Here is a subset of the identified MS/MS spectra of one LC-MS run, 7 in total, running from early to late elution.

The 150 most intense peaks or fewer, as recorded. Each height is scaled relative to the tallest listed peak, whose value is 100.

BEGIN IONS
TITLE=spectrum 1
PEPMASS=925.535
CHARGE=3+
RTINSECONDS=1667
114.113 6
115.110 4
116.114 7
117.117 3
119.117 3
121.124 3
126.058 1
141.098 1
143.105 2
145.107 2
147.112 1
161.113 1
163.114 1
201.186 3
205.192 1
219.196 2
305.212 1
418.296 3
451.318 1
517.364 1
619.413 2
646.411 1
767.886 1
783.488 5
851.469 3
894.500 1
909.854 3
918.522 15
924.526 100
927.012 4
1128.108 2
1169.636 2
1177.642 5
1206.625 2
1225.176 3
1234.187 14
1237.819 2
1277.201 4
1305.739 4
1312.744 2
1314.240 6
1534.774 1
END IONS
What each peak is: 451.32: y1 +K(itraq8); 1237.82: y5; 619.41: y5++; 783.49: y8++ +RGD; 1128.11: y14++; 1177.64: y15++ +V; 418.30: b1 +(itraq8)-L; 517.36: b2 +V; 646.41: b3 +E; 1206.63: b8; 1534.77: b11 +RGD; 767.89: b11++; 918.52: precursor-H2O+++; 924.53: precursor+++; 305.21: tag ion; 114.11: tag reporter; 115.11: tag reporter; 116.11: tag reporter; 117.12: tag reporter; 119.12: tag reporter
Assignment: (itraq8)-LVESQETDRGDRPTK(itraq8)K(itraq8) with an M+3 precursor
Chance of being right: 90%
Modified residues: an iTRAQ 8-plex tag on the N-terminus, an iTRAQ 8-plex tag on K15 and an iTRAQ 8-plex tag on K16 | Matched intensity: 73% | Neutral mass: 2773.583 Da (M+3 peak) | Residues the ladder does not order: S4-D8, R9-D11, R12-K15

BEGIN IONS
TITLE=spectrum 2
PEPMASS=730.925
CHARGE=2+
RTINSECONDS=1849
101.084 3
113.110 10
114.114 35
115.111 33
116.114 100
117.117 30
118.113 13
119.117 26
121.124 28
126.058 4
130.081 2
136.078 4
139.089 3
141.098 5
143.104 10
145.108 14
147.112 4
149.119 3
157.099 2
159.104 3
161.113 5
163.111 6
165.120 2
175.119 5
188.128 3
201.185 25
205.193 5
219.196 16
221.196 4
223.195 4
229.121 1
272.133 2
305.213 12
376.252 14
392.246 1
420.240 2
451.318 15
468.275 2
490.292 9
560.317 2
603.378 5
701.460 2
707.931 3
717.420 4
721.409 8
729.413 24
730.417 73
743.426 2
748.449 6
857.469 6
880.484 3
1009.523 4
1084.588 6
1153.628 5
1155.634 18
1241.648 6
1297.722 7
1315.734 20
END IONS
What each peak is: 451.32: y1 +K(itraq8); 743.43: y3 +YE; 857.47: y4 +N; 1084.59: y6 +NI; 376.25: b1 +(itraq8)-A; 490.29: b2 +N; 603.38: b3 +I; 717.42: b4 +N; 880.48: b5 +Y; 1009.52: b6 +E; 721.41: precursor-H2O++; 730.42: precursor++; 136.08: imm Y; 305.21: tag ion; 113.11: tag reporter; 114.11: tag reporter; 115.11: tag reporter; 116.11: tag reporter; 117.12: tag reporter; 118.11: tag reporter; 119.12: tag reporter
Assignment: (itraq8)-ANINYEK(itraq8) with an M+1 precursor
Chance of being right: 99%
Modified residues: an iTRAQ 8-plex tag on the N-terminus and an iTRAQ 8-plex tag on K7 | Matched intensity: 61% | Neutral mass: 1459.835 Da (M+1 peak) | Residues the ladder does not order: none

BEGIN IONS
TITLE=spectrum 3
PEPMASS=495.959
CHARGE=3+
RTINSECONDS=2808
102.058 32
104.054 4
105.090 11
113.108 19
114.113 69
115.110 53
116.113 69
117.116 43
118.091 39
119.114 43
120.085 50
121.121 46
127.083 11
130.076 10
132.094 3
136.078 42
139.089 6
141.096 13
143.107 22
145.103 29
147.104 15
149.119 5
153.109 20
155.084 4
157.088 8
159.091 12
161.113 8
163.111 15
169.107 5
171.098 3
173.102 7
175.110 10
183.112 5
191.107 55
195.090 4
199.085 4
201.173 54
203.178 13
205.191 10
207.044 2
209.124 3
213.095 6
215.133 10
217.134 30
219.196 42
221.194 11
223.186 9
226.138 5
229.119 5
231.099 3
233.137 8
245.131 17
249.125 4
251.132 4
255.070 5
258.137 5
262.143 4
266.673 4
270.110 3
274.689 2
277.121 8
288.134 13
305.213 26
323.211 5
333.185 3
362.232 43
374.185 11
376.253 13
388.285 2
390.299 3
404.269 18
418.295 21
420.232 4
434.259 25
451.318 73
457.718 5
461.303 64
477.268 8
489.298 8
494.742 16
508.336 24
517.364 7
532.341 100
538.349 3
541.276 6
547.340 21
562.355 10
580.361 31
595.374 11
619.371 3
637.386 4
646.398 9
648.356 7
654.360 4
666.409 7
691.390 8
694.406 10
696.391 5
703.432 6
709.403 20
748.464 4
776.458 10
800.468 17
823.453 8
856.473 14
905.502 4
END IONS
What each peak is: 451.32: y1 +K(itraq8); 580.36: y2 +E; 709.40: y3 +E; 856.47: y4 +F; 477.27: y5++ +P; 362.23: b1 +(itraq8)-G; 461.30: b2 +V; 532.34: b3 +A; 776.46: b5 +PF; 905.50: b6 +E; 562.36: y2-H2O; 691.39: y3-H2O; 748.46: a5; 305.21: tag ion; 113.11: tag reporter; 114.11: tag reporter; 115.11: tag reporter; 116.11: tag reporter; 117.12: tag reporter; 119.11: tag reporter; 121.12: tag reporter
Assignment: (itraq8)-GVAPFEEK(itraq8) with an M+1 precursor
Chance of being right: 99%
Modified residues: an iTRAQ 8-plex tag on the N-terminus and an iTRAQ 8-plex tag on K8 | Matched intensity: 43% | Neutral mass: 1484.855 Da (M+1 peak) | Residues the ladder does not order: none

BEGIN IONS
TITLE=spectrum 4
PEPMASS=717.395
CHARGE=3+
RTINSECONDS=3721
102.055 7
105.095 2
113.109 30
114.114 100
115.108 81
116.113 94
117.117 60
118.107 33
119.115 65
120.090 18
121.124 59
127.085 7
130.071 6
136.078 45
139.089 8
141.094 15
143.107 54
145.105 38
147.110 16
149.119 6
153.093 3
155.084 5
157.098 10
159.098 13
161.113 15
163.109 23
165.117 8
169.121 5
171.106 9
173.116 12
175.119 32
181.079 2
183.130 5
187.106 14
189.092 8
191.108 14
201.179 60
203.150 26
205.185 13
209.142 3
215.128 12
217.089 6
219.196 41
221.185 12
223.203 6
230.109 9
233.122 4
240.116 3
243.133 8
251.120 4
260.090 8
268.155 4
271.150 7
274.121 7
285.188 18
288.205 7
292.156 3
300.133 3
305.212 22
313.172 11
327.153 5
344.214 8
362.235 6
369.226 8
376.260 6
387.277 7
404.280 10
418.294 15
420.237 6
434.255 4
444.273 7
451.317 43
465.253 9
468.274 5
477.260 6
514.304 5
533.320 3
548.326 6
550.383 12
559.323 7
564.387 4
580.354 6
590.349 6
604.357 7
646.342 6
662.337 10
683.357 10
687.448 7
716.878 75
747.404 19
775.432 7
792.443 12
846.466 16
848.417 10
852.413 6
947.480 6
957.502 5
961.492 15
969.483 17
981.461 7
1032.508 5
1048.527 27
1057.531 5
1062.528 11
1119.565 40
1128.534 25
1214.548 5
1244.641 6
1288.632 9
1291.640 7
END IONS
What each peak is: 451.32: y1 +K(itraq8); 550.38: y2 +V; 687.45: y3 +H; 559.32: y7++; 362.24: b1 +(itraq8)-G; 477.26: b2 +D; 662.34: b4 +AN; 775.43: b5 +L; 961.49: b7 +EG; 1032.51: b8 +A; 792.44: y12-H2O++; 102.06: imm E; 305.21: tag ion; 113.11: tag reporter; 114.11: tag reporter; 115.11: tag reporter; 116.11: tag reporter; 117.12: tag reporter; 118.11: tag reporter; 119.12: tag reporter
Assignment: (itraq8)-GDANLEGATESLHVK(itraq8) with an M+1 precursor
Chance of being right: 85%
Modified residues: an iTRAQ 8-plex tag on the N-terminus and an iTRAQ 8-plex tag on K15 | Matched intensity: 35% | Neutral mass: 2149.163 Da (M+1 peak) | Residues the ladder does not order: A3-N4, E6-G7, T9-L12

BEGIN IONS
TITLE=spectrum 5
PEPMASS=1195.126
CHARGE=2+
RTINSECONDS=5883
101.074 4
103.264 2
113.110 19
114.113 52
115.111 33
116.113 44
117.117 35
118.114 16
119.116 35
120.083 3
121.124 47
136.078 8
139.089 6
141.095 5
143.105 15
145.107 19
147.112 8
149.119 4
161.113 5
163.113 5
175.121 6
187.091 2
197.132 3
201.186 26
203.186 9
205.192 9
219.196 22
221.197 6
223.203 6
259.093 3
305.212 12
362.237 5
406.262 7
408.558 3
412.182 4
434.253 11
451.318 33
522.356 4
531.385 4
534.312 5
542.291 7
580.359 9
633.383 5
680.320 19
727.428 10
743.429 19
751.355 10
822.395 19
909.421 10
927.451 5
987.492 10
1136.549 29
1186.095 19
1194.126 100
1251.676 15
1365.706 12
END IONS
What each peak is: 451.32: y1 +K(itraq8); 580.36: y2 +E; 727.43: y3 +F; 1251.68: y8; 434.25: b1 +(itraq8)-E; 680.32: b3 +MD; 751.36: b4 +A; 822.40: b5 +A; 909.42: b6 +S; 1136.55: b8 +IN; 406.26: a1; 412.18: internal PGEQ; 305.21: tag ion; 113.11: tag reporter; 114.11: tag reporter; 115.11: tag reporter; 116.11: tag reporter; 117.12: tag reporter; 118.11: tag reporter; 119.12: tag reporter
Assignment: (itraq8)-EMDAASINPGEQIFEK(itraq8) with an M+2 precursor
Chance of being right: 99%
Modified residues: an iTRAQ 8-plex tag on the N-terminus and an iTRAQ 8-plex tag on K16 | Matched intensity: 50% | Neutral mass: 2388.237 Da (M+2 peak) | Residues the ladder does not order: M2-D3, I7-N8, P9-I13

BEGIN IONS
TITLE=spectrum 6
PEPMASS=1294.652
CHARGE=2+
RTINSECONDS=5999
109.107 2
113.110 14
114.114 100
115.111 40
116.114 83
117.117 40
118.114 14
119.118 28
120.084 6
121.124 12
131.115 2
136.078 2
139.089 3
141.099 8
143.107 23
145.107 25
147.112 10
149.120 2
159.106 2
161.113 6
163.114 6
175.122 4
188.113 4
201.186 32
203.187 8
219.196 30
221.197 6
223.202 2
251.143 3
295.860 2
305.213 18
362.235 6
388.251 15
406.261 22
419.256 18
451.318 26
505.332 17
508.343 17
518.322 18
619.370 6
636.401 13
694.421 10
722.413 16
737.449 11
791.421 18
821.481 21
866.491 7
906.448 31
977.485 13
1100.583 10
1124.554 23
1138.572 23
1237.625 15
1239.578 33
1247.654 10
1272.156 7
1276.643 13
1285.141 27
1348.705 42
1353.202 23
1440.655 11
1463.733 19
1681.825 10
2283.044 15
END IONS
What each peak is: 451.32: y1 +K(itraq8); 508.34: y2 +G; 636.40: y4 +GA; 737.45: y5 +T; 866.49: y6 +E; 1100.58: y8 +FS; 1247.65: y9 +F; 1348.71: y10 +T; 1463.73: y11 +N(deam); 1681.83: y13 +AF; 406.26: b1 +(itraq8)-T; 505.33: b2 +V; 619.37: b4 +GG; 791.42: b6 +GD; 906.45: b7 +D; 977.49: b8 +A; 1124.55: b9 +F; 1239.58: b10 +N(deam); 1285.14: precursor-H2O++; 305.21: tag ion; 113.11: tag reporter; 114.11: tag reporter; 115.11: tag reporter; 116.11: tag reporter; 117.12: tag reporter; 118.11: tag reporter; 119.12: tag reporter
Assignment: (itraq8)-TVGGGDDAFN(deam)TFFSETGAGK(itraq8) with an M+1 precursor
Chance of being right: 90%
Modified residues: an iTRAQ 8-plex tag on the N-terminus, deamidation on N10 and an iTRAQ 8-plex tag on K20 | Matched intensity: 63% | Neutral mass: 2587.289 Da (M+1 peak) | Residues the ladder does not order: G5-D6, F13-S14, G17-A18

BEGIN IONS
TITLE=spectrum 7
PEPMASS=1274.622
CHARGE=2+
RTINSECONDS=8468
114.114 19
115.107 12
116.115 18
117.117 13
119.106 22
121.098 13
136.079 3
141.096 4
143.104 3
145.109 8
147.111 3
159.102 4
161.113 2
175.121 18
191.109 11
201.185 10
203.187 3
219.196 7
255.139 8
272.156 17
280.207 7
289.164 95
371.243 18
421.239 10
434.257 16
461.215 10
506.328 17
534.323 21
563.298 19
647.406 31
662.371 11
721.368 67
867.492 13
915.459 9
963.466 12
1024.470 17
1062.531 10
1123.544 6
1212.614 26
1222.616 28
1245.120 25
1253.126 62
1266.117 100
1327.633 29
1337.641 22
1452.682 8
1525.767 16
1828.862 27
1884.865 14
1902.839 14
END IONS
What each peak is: 175.12: y1 +R; 371.24: y3 +VP; 915.46: y9; 1062.53: y10 +F; 1884.87: y17; 434.26: b1 +(itraq8)-E; 563.30: b2 +E; 662.37: b3 +V; 963.47: b6 +GED; 114.11: tag reporter; 115.11: tag reporter; 116.12: tag reporter; 117.12: tag reporter; 119.11: tag reporter
Assignment: (itraq8)-EEVGEDNFFLFGATAEDVPR with an M+2 precursor
Chance of being right: 90%
Modified residues: an iTRAQ 8-plex tag on the N-terminus | Matched intensity: 22% | Neutral mass: 2547.229 Da (M+2 peak) | Residues the ladder does not order: G4-D6, N7-L10, G12-D17, V18-P19

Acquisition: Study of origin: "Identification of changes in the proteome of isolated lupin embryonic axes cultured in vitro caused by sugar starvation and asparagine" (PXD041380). Species in the dataset: Lupinus albus and Lupinus mutabilis. Experimental condition: material: embryonic axes; time: 96 h in vitro culture; medium: Heller medium. Digestion of the proteins employed trypsin. Which instrument? Q Exactive.